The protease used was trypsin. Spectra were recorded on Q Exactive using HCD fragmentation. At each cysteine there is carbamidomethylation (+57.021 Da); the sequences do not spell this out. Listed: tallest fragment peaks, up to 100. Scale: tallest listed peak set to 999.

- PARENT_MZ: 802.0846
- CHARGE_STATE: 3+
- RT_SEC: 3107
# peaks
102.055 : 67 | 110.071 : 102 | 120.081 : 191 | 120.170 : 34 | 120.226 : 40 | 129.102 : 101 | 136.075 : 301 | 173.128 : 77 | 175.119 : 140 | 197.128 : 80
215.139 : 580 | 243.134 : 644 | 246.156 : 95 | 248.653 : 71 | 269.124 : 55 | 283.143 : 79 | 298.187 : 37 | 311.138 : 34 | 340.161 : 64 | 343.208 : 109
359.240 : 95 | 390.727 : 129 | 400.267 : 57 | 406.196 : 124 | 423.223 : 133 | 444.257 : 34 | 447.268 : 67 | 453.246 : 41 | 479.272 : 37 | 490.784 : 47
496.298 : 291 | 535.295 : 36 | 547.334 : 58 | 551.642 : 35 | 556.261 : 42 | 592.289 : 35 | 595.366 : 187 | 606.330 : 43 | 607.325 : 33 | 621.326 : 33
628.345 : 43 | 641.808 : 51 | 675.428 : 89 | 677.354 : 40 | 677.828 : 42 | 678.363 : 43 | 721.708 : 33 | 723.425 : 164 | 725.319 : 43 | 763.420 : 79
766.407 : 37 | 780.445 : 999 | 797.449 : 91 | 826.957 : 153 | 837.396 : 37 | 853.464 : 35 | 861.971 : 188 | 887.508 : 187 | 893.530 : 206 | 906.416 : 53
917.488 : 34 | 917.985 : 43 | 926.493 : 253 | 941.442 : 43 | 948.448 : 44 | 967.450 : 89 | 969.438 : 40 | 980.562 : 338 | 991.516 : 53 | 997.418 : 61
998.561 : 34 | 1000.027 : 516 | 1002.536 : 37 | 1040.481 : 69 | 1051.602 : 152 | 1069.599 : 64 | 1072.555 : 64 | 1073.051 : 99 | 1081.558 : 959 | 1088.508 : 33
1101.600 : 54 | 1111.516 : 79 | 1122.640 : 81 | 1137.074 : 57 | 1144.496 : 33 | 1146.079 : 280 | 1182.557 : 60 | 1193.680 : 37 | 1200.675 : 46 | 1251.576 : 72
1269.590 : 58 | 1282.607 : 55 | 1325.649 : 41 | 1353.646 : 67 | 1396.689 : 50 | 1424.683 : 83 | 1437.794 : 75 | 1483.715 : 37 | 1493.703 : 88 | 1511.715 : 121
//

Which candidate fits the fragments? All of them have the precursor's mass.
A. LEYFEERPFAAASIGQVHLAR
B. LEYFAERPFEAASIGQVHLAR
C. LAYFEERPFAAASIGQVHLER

A. b and y ions matched in the spectrum: 32 for A, 27 for B and 2 for C.

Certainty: secure
Labelled peaks: 780.445 y7 | 1081.558 y19²⁺ | 243.134 b2 | 215.139 a2 | 1000.027 y18²⁺ | 980.562 y9 | 136.075 Y immonium | 496.298 y4 | 1146.079 y20²⁺ | 926.493 y17²⁺ | 893.530 y8 | 120.081 F immonium | 861.971 y16²⁺ | 595.366 y5 | 723.425 y6 | 1051.602 y10 | 175.119 y1 | 390.727 y7²⁺ | 406.196 b3 | 1511.715 b13 | 110.071 H immonium | 1073.051 y19-NH3²⁺ | 359.240 y3 | 246.156 y2 | 797.449 y15²⁺ | 967.450 b7 | 1493.703 b13-H2O | 1424.683 b12 | 1122.640 y11 | 763.420 y7-NH3 | 283.143 internal YF-CO | 1437.794 y14 | 248.653 y4²⁺ | 102.055 E immonium | 1353.646 b11 | 447.268 y8²⁺ | 1072.555 y19-H2O²⁺ | 1137.074 y20-H2O²⁺ | 1282.607 b10 | 991.516 y18-NH3²⁺ | 641.808 b10²⁺ | 1396.689 a12 | 490.784 y9²⁺ | 917.985 y17-NH3²⁺ | 1325.649 a11 | 1193.680 y12 | 479.272 y4-NH3 | 298.187 y5²⁺ | 1483.715 a13 | 853.464 y16-NH3²⁺ | 311.138 internal YF | 917.488 y17-H2O²⁺